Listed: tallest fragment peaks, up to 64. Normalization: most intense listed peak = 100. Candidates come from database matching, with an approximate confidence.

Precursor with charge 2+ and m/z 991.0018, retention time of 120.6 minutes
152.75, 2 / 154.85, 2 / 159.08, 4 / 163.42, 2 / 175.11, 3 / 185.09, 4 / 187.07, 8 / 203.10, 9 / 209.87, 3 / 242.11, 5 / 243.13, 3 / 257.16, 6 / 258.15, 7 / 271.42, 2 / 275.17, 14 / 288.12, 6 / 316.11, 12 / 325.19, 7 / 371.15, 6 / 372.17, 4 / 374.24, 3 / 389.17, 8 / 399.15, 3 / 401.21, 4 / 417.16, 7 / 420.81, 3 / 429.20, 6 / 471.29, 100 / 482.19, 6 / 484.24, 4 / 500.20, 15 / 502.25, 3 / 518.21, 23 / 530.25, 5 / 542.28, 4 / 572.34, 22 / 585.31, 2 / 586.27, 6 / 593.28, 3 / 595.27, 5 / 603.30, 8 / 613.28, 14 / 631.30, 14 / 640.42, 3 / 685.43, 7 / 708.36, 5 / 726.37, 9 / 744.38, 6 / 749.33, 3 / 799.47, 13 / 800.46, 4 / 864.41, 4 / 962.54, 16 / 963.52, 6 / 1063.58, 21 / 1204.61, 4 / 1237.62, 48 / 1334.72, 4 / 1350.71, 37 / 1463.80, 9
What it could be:
1) TTGEEILC(pam)TYNLTPVQK (very likely, 90%)
Modified residues: propionamide on C8
Calculated monoisotopic mass: 1979.9874 Da
Precursor mass error: +0.8 ppm
Protein's organism: Aquifex aeolicus
Observed mass: 1979.989 Da
Order not shown by the fragments: G3-E4, Q16-K17
Labelled peaks:
152.75, 2 (?) / 154.85, 2 (?) / 159.08, 4 (TG internal) / 163.42, 2 (?) / 175.11, 3 (a2) / 185.09, 4 (b2-H2O) / 187.07, 8 (GE internal) / 203.10, 9 (b2) / 209.87, 3 (?) / 242.11, 5 (b3-H2O) / 243.13, 3 (EI internal) / 257.16, 6 (y2-H2O) / 258.15, 7 (y2-NH3) / 271.42, 2 (?) / 275.17, 14 (y2) / 288.12, 6 (TGE internal) / 316.11, 12 (GEE internal) / 325.19, 7 (PVQ internal) / 371.15, 6 (b4-H2O) / 372.17, 4 (?) / 374.24, 3 (y3) / 389.17, 8 (b4) / 399.15, 3 (?) / 401.21, 4 (?) / 417.16, 7 (TGEE internal) / 420.81, 3 (?) / 429.20, 6 (GEEI internal) / 471.29, 100 (y4) / 482.19, 6 (?) / 484.24, 4 (?) / 500.20, 15 (b5-H2O) / 502.25, 3 (?) / 518.21, 23 (b5) / 530.25, 5 (?) / 542.28, 4 (?) / 572.34, 22 (y5) / 585.31, 2 (?) / 586.27, 6 (?) / 593.28, 3 (?) / 595.27, 5 (?) / 603.30, 8 (a6) / 613.28, 14 (b6-H2O) / 631.30, 14 (b6) / 640.42, 3 (?) / 685.43, 7 (y6) / 708.36, 5 (?) / 726.37, 9 (b7-H2O) / 744.38, 6 (b7) / 749.33, 3 (?) / 799.47, 13 (y7) / 800.46, 4 (?) / 864.41, 4 (?) / 962.54, 16 (y8) / 963.52, 6 (?) / 1063.58, 21 (y9) / 1204.61, 4 (?) / 1237.62, 48 (y10) / 1334.72, 4 (?) / 1350.71, 37 (y11) / 1463.80, 9 (y12)

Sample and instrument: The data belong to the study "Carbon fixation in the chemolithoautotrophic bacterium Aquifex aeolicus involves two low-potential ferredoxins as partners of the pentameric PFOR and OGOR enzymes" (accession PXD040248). The sample originates from Aquifex aeolicus. The sample: strain: VF5; material: cells; medium: SME mineral medium with H2/CO2 and thiosulfate; time: late exponential phase; extract: soluble fraction. Proteolysis: trypsin. Spectra were recorded on Q Exactive using HCD fragmentation.